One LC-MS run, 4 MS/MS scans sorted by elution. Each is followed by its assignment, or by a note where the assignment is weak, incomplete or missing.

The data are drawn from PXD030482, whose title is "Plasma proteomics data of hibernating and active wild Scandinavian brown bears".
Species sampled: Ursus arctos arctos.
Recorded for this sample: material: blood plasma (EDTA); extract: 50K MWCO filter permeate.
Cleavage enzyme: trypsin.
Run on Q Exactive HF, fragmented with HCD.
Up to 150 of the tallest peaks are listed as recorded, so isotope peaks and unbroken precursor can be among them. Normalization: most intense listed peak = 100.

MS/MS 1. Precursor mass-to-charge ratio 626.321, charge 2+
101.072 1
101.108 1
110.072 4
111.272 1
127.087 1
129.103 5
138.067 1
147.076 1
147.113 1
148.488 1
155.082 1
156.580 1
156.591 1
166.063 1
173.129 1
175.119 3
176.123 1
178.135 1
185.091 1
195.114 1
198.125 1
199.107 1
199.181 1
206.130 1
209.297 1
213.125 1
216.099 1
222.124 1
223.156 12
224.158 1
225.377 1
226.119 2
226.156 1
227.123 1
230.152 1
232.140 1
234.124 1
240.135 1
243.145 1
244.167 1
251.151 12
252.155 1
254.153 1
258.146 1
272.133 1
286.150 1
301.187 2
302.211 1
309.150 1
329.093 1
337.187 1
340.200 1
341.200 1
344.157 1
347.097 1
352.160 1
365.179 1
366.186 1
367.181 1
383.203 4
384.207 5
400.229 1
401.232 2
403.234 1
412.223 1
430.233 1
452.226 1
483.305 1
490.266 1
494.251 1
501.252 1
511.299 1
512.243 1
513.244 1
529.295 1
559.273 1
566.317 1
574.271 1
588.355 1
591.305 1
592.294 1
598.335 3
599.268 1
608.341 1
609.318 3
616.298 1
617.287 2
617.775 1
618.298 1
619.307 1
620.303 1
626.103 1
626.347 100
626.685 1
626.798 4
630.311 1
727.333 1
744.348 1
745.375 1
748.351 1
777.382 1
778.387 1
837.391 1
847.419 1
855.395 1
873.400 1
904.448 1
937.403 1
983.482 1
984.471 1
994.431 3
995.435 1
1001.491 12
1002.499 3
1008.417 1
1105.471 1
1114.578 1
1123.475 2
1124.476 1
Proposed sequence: HLPGVEESQQK (very high)
Assignments:
101.072	imm Q
101.108	imm K
110.072	imm H
127.087	internal PG-CO
129.103	y1-H2O
147.113	y1
155.082	internal PG
216.099	internal SQ
223.156	a2
224.158	a2+i
251.151	b2
252.155	b2+i
254.153	internal PGV
258.146	y2-NH3
344.157	internal SQQ
403.234	y3
490.266	y4
501.252	y9^2
599.268	internal PGVEES
619.307	y5
748.351	y6
847.419	y7
904.448	y8
983.482	y9-H2O
984.471	y9-NH3
1001.491	y9
1002.499	y9+i
1114.578	y10

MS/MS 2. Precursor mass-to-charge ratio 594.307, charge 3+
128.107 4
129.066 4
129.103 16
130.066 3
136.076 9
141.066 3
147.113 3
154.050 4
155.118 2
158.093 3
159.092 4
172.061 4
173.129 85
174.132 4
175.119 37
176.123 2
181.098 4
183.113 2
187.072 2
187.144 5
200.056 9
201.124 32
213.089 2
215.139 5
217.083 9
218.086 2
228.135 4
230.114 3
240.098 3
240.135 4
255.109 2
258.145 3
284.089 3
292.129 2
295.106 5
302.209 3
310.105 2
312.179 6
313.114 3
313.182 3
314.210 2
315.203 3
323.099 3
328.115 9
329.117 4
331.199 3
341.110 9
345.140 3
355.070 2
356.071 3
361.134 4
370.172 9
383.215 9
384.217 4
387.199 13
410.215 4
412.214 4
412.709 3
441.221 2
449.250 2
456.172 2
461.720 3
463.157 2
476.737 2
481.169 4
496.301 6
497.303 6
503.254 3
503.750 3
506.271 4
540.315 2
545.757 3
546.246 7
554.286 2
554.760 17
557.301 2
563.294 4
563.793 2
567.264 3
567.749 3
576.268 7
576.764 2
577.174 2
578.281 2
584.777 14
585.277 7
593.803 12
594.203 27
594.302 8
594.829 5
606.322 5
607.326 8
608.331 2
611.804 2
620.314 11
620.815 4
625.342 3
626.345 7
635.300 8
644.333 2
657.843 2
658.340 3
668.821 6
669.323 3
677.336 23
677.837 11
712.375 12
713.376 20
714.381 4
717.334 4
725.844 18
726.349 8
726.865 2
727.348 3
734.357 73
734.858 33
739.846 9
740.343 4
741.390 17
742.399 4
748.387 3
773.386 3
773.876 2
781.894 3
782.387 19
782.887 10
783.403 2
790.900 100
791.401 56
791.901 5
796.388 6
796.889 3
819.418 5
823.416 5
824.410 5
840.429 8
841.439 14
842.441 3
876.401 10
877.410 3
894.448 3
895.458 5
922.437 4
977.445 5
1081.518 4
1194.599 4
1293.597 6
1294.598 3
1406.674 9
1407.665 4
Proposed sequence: TVINNNNNRPSGIPDR (moderate)
Assignments:
158.093	y1-NH3
173.129	a2
174.132	a2+i
175.119	y1
176.123	y1+i
183.113	b2-H2O
201.124	b2
213.089	internal PD
228.135	internal IN
240.135	internal SGI-H2O
258.145	internal SGI
314.210	b3
370.172	y3-NH3
387.199	y3
449.250	y8^2
506.271	y9^2
554.286	y10-H2O^2
557.301	y5
563.294	y10^2
563.793	y10^2+i
611.804	y11-NH3^2
620.314	y11^2
620.815	y11^2+i
644.333	y6
668.821	y12-NH3^2
669.323	y12-NH3^2+i
677.336	y12^2
677.837	y12^2+i
725.844	y13-NH3^2
726.349	y13-NH3^2+i
734.357	y13^2
734.858	y13^2+i
741.390	y7
742.399	y7+i
781.894	y14-H2O^2
782.387	y14-NH3^2
782.887	y14-NH3^2+i
790.900	y14^2
791.401	y14^2+i
791.901	y14^2+2i
840.429	y15^2

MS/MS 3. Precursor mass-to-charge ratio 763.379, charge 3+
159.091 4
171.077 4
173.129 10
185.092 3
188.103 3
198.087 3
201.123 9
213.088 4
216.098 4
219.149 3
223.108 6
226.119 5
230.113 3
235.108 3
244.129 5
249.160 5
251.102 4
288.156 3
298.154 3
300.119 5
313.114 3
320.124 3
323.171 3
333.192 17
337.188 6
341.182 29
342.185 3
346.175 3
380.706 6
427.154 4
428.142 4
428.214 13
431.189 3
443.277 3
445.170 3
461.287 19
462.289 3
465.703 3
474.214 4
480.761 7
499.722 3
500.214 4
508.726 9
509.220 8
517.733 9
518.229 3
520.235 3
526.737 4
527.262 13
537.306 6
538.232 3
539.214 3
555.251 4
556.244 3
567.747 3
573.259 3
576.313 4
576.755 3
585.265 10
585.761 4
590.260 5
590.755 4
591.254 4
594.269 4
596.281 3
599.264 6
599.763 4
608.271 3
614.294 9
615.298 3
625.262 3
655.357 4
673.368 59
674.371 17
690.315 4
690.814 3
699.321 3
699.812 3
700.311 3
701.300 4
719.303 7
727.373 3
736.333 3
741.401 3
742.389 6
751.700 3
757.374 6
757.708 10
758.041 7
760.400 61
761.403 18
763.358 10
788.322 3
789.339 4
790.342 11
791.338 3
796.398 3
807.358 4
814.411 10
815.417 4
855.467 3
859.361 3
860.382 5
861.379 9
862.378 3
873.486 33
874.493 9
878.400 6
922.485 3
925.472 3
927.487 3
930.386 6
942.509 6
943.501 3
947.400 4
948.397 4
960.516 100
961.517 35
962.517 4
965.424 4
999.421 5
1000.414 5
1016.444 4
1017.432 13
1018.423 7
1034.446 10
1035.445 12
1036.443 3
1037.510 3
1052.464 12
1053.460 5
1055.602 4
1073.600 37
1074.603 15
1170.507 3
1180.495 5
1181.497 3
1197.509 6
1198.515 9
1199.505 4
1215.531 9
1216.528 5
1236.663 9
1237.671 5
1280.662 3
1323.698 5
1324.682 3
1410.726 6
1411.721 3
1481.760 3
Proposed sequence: QSNN(deam)KYAASSYLSLSPDKWK (low); or QSN(deam)NKYAASSYLSLSPDKWK (low)
Too few site-determining ions to place the modification firmly.
Assignments (first sequence):
159.091	imm W
173.129	internal LS-CO
185.092	internal SP
188.103	a2
198.087	b2-H2O
201.123	internal LS
213.088	internal PD
216.098	b2
223.108	internal SY-CO
230.113	internal AAS
235.108	internal YA
244.129	internal N(deam)K
251.102	internal SY
288.156	internal SLS
300.119	internal SPD
313.114	b3-NH3
333.192	y2
337.188	y5^2
341.182	internal PDK
342.185	internal PDK+i
380.706	y6^2
427.154	b4-H2O
428.142	b4-NH3
428.214	internal SPDK
431.189	b8-NH3^2
443.277	y3-H2O
445.170	b4
461.287	y3
462.289	y3+i
474.214	b9-H2O^2
480.761	y8^2
517.733	b10-H2O^2
526.737	b10^2
527.262	internal PDKW
537.306	y9^2
555.251	b5-H2O
573.259	b5
576.313	y4
599.264	b11-H2O^2
599.763	b11-H2O^2+i
608.271	b11^2
655.357	y5-H2O
673.368	y5
674.371	y5+i
699.321	b13-H2O^2
699.812	b13-NH3^2
700.311	b13-NH3^2+i
719.303	b6-NH3
736.333	b6
742.389	y6-H2O
757.374	precursor-H2O^3
757.708	precursor-NH3^3
758.041	precursor-NH3^3+i
760.400	y6
761.403	y6+i
790.342	b7-NH3
791.338	b7-NH3+i
807.358	b7
855.467	y7-H2O
860.382	b8-H2O
861.379	b8-NH3
862.378	b8-NH3+i
873.486	y7
874.493	y7+i
878.400	b8
922.485	y16^2
942.509	y8-H2O
948.397	b9-NH3
960.516	y8
961.517	y8+i
962.517	y8+2i
1034.446	b10-H2O
1035.445	b10-NH3
1036.443	b10-NH3+i
1052.464	b10
1053.460	b10+i
1073.600	y9
1074.603	y9+i
1197.509	b11-H2O
1215.531	b11
1216.528	b11+i
1236.663	y10
1237.671	y10+i
1323.698	y11
1410.726	y12
1411.721	y12+i
1481.760	y13

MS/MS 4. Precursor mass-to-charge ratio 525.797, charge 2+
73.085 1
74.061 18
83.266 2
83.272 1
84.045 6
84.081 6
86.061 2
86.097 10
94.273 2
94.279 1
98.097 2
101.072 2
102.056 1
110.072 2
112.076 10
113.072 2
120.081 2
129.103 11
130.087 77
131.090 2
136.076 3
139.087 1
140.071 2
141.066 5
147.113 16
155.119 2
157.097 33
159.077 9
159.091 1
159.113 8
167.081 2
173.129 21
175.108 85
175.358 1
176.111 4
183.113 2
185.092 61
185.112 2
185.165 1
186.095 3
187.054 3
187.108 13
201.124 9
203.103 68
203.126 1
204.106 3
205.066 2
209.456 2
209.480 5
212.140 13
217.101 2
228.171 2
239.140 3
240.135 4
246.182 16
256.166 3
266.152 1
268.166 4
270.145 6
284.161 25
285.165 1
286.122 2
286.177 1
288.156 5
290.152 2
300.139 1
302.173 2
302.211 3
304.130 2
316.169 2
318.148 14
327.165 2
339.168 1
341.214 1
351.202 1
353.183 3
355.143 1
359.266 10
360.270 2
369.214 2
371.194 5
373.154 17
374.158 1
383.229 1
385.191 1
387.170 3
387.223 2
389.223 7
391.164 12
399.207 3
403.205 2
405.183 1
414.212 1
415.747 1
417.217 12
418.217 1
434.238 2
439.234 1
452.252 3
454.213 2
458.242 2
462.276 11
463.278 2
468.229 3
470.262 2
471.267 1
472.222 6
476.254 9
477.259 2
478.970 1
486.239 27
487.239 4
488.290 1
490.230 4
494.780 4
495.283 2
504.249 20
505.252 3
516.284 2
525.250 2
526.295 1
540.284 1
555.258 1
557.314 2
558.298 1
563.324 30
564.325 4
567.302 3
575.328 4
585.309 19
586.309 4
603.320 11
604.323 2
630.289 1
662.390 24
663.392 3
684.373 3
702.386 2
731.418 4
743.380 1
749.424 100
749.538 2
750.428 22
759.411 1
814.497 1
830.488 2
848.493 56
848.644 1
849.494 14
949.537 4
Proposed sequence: TTVSVTCLVK (very high)
Assignments:
74.061	a1
84.081	imm K-NH3
86.097	imm L/I
129.103	y1-H2O
130.087	y1-NH3
131.090	y1-NH3+i
147.113	y1
159.113	internal VS-CO
173.129	internal TV-CO
175.108	a2
176.111	a2+i
183.113	internal TV-H2O
185.092	b2-H2O
186.095	b2-H2O+i
187.054	internal TC-H2O
187.108	internal VS
201.124	internal TV
203.103	b2
204.106	b2+i
205.066	internal TC
217.101	internal CL
228.171	y2-H2O
246.182	y2
268.166	internal VSV-H2O
270.145	internal TVS-H2O
284.161	b3-H2O
285.165	b3-H2O+i
286.177	internal VSV
288.156	internal TVS
300.139	internal TCL-H2O
302.173	b3
316.169	internal CLV
318.148	internal TCL
359.266	y3
360.270	y3+i
371.194	b4-H2O
387.223	internal TVSV
391.164	internal SVTC
415.747	y8-H2O^2
417.217	internal VTCL
418.217	internal VTCL+i
462.276	y4
463.278	y4+i
470.262	b5-H2O
471.267	b5-H2O+i
563.324	y5
564.325	y5+i
662.390	y6
663.392	y6+i
731.418	y7-H2O
749.424	y7
750.428	y7+i
830.488	y8-H2O
848.493	y8
849.494	y8+i
949.537	y9